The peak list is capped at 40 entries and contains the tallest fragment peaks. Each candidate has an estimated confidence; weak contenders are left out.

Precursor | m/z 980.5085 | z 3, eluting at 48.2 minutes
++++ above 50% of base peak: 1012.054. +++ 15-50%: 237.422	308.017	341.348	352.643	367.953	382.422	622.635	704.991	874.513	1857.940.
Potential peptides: {"TDSENGTLVPAAIAEPDLRDPLLYVNR": "possible, 60%"}
Precursor neutral mass: 2938.504 Da
Fragment ions: y7 874.513; y18++ 1012.054

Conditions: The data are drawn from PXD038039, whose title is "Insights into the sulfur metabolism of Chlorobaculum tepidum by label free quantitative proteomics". The sample analysed here came from Chlorobaculum tepidum TLS. Recorded for this sample: material: extracellular sulfur globules; time: 40 hours post incubation. The protein sample was treated with trypsin for digestion. Precursor fragmentation: HCD.